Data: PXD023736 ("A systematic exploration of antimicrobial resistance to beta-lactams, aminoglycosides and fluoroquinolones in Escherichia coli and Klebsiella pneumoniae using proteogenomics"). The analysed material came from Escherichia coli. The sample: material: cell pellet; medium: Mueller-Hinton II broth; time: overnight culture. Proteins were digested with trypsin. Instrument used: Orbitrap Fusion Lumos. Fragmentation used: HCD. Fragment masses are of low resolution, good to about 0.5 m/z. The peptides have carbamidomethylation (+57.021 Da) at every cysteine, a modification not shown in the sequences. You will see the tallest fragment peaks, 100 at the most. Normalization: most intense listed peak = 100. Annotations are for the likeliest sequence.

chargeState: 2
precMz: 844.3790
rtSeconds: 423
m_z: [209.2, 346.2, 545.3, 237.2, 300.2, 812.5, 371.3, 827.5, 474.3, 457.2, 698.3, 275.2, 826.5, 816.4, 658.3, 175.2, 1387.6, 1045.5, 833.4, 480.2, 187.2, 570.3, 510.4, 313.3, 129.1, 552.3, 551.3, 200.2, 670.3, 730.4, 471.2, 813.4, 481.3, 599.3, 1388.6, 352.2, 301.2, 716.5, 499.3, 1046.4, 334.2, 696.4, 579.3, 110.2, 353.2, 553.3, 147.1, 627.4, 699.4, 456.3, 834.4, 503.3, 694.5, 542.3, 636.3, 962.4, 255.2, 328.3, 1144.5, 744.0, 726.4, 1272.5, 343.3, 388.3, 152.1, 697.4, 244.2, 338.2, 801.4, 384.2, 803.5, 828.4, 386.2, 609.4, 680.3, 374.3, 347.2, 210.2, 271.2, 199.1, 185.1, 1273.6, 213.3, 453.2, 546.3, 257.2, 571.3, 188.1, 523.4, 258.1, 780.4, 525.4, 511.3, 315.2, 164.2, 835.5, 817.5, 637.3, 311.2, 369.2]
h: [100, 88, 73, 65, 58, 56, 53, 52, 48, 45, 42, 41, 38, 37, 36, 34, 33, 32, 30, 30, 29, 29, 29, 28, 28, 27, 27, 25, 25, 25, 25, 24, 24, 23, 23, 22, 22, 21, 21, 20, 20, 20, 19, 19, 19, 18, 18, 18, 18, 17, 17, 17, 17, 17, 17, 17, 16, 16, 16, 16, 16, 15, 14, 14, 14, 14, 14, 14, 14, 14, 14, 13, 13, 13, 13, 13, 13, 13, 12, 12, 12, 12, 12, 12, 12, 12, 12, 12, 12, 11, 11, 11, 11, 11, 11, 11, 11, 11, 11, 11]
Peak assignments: 175.2: y1 +R, 510.4: y4 +YAT, 696.4: y6 +GE, 833.4: y7 +H, 962.4: y8 +E, 237.2: b2 +HV, 352.2: b3 +D, 480.2: b4 +Q, 579.3: b5 +V, 726.4: b6 +M[Oxidation], 334.2: b3-H2O, 209.2: a2, 551.3: a5, 511.3: y4 isotope, 834.4: y7 isotope
Match: HVDQVM[Oxidation]EHGEYATR
Match confidence: confident
Modified residues: oxidation on M6; Molecular formula: C70H106N22O25S; Theoretical neutral mass: 1686.7420 Da; Mass error: +0.8 ppm; Intensity explained: 19%; Cleavages seen: 9 of 13; Source protein: Transcription-repair-coupling factor (mfd, P30958); Protein's organism: Escherichia coli; Measured neutral mass: 1686.743 Da; Order taken from the database: H1-V2, G9-E10, Y11-T13